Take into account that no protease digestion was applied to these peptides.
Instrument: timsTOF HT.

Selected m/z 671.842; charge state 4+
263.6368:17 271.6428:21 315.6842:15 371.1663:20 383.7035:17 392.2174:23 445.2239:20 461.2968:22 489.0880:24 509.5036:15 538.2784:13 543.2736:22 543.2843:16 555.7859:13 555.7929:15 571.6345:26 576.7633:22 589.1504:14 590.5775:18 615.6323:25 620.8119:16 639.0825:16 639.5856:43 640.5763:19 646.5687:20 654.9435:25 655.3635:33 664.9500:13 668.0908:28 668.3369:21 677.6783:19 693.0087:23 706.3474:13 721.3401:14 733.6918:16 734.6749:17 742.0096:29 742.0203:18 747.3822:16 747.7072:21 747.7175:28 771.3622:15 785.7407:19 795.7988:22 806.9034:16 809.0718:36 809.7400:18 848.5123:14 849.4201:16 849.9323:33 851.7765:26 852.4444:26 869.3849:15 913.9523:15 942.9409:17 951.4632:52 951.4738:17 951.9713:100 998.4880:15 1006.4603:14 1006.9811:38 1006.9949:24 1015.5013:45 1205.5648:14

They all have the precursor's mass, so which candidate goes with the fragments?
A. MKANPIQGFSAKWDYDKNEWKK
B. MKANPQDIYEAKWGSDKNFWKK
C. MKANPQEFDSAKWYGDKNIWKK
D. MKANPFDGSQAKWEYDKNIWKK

Answer: A, MKANPIQGFSAKWDYDKNEWKK.

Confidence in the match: secure, 99%
Annotation: 951.9713 = y15^2+ isotope | 951.4632 = y15^2+ | 1015.5013 = y16^2+ | 1006.9811 = y16-17^2+ | 809.0718 = y20^3+ | 655.3635 = b6 | 747.7175 = y18^3+ isotope | 851.7765 = y21^3+ | 615.6323 = y14^3+ | 392.2174 = b7^2+ | 461.2968 = y3 | 271.6428 = b5^2+ | 445.2239 = b4 | 742.0203 = b19^3+ | 942.9409 = y15-17^2+ | 383.7035 = b7-17^2+ | 639.0825 = y21^4+ | 849.4201 = y13^2+ | 747.3822 = y18^3+ | 913.9523 = y14-18^2+ | 1205.5648 = b20^2+ | 555.7859 = y8^2+ | 706.3474 = y10^2+